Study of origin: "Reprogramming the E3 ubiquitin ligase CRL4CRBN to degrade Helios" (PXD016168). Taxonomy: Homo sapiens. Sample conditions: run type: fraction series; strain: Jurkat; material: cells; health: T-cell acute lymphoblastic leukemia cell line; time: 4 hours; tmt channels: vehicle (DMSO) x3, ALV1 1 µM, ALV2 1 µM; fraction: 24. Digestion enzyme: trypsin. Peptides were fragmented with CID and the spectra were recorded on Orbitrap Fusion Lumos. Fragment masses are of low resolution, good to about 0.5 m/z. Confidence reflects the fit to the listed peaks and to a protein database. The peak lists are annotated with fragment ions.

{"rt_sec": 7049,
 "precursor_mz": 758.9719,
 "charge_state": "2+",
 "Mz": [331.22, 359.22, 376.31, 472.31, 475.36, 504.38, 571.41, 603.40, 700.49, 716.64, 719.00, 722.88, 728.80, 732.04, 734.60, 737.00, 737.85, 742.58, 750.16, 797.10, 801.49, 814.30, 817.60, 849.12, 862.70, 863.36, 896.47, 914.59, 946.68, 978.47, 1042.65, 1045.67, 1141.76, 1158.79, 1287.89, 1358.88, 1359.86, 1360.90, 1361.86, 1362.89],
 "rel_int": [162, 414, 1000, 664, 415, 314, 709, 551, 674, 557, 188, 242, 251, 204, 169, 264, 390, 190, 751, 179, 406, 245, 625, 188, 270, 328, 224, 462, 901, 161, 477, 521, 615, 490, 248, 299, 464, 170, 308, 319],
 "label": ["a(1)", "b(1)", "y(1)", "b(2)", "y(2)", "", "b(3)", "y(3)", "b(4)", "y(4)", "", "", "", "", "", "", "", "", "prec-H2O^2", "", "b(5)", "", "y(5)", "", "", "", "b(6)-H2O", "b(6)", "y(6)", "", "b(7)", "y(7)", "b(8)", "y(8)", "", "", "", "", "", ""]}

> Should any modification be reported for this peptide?
Yes: a TMT 6/10/11-plex tag on the N-terminus and a TMT 6/10/11-plex tag on K9.

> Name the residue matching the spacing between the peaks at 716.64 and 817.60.
They sit 100.96 apart, and that matches threonine (T) (residue mass 101.05).

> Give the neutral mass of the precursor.
With 1.00728 as the proton mass, (m/z − 1.00728) × 2 = 1515.929 Da.

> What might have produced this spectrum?
[TMT6plex]-ELVETLQVK[TMT6plex] - firm

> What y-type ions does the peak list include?
y1, y2, y3, y4, y5, y6, y7 and y8.

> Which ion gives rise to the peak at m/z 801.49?
It is b(5) at m/z 801.49: the first 5 residues (ELVET), charge 1+.

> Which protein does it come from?
Spermatogenesis-associated protein 2 (SPATA2, Q9UM82), residues 152 to 160.